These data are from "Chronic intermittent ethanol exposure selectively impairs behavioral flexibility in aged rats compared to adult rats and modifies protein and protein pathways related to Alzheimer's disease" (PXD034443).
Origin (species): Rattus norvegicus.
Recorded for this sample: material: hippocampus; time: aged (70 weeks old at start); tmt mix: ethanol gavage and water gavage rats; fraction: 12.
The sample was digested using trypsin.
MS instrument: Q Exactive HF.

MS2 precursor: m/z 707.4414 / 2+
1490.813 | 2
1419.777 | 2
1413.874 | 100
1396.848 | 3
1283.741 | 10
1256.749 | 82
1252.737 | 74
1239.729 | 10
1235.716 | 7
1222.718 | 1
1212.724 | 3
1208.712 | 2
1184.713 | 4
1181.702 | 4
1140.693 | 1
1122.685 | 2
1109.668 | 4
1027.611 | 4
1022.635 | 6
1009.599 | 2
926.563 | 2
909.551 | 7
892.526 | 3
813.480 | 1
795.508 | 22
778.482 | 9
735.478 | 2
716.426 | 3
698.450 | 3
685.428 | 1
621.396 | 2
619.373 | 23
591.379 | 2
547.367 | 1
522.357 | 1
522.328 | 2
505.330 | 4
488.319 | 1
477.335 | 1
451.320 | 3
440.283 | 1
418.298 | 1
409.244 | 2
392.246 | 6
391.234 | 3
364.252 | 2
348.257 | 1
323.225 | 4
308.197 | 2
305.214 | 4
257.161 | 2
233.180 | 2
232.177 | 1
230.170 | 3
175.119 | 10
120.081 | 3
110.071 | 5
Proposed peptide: (tmtpro)-SLNPPLTIVR (prob. 99%)
Chemical formula: C58[13C]7H113N15[15N]2O17 | Precursor mass error: +0.5 ppm | Protein: E3 ubiquitin-protein ligase TRIP12 (Trip12, F1LP64) | Species: Rattus norvegicus | Measured neutral mass: 1412.868 Da | Stretches of unproven order: none
Annotated peaks:
y1: 175.119
y2-NH3: 257.161
tag ion: 305.214
int PPL: 308.197
a1: 364.252
b1: 392.246
int PPLT: 409.244
a2: 477.335
y4: 488.319
b2: 505.330
int PPLTI: 522.328
a3: 591.379
b3: 619.373
int PPLTIV: 621.396
y6: 698.450
b4: 716.426
y7-NH3: 778.482
y7: 795.508
b5: 813.480
y8-NH3: 892.526
y8: 909.551
b6: 926.563
b7-H2O: 1009.599
y9: 1022.635
b7: 1027.611
b8-H2O: 1122.685
b8: 1140.693
prec: 1413.874